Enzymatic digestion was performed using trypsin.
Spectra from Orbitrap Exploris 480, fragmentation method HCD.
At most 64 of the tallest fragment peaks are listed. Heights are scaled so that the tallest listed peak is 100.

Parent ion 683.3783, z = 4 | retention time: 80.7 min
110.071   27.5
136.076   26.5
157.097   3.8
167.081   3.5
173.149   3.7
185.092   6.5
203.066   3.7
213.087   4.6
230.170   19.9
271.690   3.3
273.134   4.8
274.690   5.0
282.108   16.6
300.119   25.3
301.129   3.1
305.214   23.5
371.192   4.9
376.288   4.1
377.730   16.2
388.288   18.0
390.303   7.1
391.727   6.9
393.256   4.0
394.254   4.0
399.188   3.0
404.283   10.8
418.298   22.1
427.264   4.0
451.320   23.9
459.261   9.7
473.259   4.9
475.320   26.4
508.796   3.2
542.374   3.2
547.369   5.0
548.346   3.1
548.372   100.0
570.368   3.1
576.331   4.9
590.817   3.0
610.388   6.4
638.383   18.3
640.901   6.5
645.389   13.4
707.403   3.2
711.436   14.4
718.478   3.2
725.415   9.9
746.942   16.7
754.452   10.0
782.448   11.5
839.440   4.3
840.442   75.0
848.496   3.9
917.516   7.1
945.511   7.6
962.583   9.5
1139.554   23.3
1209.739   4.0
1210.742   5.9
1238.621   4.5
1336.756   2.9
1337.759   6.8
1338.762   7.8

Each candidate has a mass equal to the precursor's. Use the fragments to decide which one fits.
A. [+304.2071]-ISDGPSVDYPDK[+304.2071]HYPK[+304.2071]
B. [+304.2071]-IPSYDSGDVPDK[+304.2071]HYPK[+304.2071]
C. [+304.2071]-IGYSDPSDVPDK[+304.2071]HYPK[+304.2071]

Candidate C: [+304.2071]-IGYSDPSDVPDK[+304.2071]HYPK[+304.2071]. Looking at matched b and y ions, we get 9 for A, 10 for B and 14 for C.

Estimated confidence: 0.99
Ion assignments: 110.07 [imm. H], 136.08 [imm. Y], 157.10 [internal-PS-28], 167.08 [internal-PS-18], 185.09 [internal-PS], 203.07 [internal-SD], 213.09 [internal-DP], 273.13 [internal-HY-28], 274.69 [y2^2], 282.11 [internal-SDP-18], 300.12 [internal-SDP], 301.13 [internal-HY], 305.21 [tag ion], 390.30 [a1], 399.19 [internal-PSDV], 418.30 [b1], 451.32 [y1], 475.32 [b2], 542.37 [internal-K[+304.2071]H-28], 548.37 [y2], 570.37 [internal-K[+304.2071]H], 610.39 [a3], 638.38 [b3], 640.90 [y5^2], 645.39 [internal-PDK[+304.2071]], 707.40 [b4-18], 711.44 [y3], 725.42 [b4], 746.94 [y7^2], 782.45 [internal-PDK[+304.2071]H], 840.44 [b5], 848.50 [y4], 945.51 [internal-PDK[+304.2071]HY], 1139.55 [b8], 1238.62 [b9]